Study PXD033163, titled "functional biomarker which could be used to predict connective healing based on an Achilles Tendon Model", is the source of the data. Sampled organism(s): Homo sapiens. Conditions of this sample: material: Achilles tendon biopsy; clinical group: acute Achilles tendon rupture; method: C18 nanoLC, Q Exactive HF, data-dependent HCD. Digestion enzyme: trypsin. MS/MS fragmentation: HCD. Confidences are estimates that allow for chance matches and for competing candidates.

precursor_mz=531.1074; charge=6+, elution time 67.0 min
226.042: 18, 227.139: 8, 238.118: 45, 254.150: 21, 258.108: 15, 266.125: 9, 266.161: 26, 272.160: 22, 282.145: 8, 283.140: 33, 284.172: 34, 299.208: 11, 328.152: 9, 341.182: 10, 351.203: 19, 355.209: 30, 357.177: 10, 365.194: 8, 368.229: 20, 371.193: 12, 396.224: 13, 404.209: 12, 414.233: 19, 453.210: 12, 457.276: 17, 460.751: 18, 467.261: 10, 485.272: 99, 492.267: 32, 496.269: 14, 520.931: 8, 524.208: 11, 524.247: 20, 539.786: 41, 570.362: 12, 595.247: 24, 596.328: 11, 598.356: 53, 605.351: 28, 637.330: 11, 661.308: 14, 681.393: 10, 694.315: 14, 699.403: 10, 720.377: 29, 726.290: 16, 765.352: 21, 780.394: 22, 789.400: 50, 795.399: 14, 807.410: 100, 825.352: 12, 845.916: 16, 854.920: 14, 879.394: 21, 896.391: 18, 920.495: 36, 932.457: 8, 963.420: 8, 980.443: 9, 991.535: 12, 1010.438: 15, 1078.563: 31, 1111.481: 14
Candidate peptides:
* KVADALTNAVAH[+57.0215]VDDMPNALSALSDLHAHK	about even
* KVADALTNAVAHVD[+57.0215]DMPNALSALSDLHAHK	less likely
* KVADALTNAVAHVDD[+57.0215]MPNALSALSDLHAHK	less likely
Too few site-determining ions to place the modification firmly.
Neutral mass: 3180.601 Da
Assigned peaks for the leading candidate: 254.150 -> int(ALS-18) | 258.108 -> int(ADA) | 266.125 -> int(AH[+57.0215]) | 266.161 -> y2-18 | 272.160 -> int(ALS) | 283.140 -> int(PNA) | 284.172 -> y2 | 299.208 -> b3 | 355.209 -> y3 | 357.177 -> int(VADA) | 365.194 -> int(VAH[+57.0215]) | 371.193 -> int(ADAL) | 396.224 -> b4-18 | 404.209 -> y7^2+ | 414.233 -> b4 | 453.210 -> int(SDLH) | 457.276 -> a5 | 460.751 -> y8^2+ | 467.261 -> b5-18 | 485.272 -> b5 | 492.267 -> y4 | 496.269 -> y9^2+ | 524.208 -> int(H[+57.0215]VDD) | 539.786 -> y10^2+ | 570.362 -> a6 | 596.328 -> y11^2+ | 598.356 -> b6 | 605.351 -> y5 | 681.393 -> b7-18 | 699.403 -> b7 | 720.377 -> y6 | 780.394 -> b15-18^2+ | 789.400 -> b15^2+ | 807.410 -> y7 | 845.916 -> b16-18^2+ | 854.920 -> b16^2+ | 920.495 -> y8 | 991.535 -> y9 | 1078.563 -> y10